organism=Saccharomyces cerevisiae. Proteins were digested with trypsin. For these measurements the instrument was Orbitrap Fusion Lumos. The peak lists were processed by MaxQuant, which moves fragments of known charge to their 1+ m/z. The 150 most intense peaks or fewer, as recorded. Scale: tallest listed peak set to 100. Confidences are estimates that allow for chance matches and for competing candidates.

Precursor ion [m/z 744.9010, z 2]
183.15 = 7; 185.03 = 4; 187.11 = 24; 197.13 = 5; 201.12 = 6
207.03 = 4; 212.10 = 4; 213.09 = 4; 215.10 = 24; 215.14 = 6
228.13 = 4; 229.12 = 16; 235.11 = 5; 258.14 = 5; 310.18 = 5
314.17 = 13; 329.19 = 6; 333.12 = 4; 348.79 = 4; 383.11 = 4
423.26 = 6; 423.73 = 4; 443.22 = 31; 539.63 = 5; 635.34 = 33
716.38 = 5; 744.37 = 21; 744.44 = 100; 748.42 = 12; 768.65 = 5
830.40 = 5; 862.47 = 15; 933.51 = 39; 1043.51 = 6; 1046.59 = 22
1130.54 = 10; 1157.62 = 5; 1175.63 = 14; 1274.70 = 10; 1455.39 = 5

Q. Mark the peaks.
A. 310.18 is y2, 423.26 is y3, 635.34 is y5, 748.42 is y6, 862.47 is y7, 933.51 is y8, 1046.59 is y9, 1175.63 is y10, 1274.70 is y11, 215.10 is b2, 314.17 is b3, 443.22 is b4, 1157.62 is y10-H2O, 187.11 is a2, 201.12 is internal VE-CO, 213.09 is internal PD, 228.13 is internal NL, 229.12 is internal VE

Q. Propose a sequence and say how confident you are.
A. DVVEIANLPDLYK (prob. 99%)

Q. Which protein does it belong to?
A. DNA mismatch repair protein MLH1 (MLH1, P38920), residues 752 to 764.

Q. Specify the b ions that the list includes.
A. b2, b3 and b4.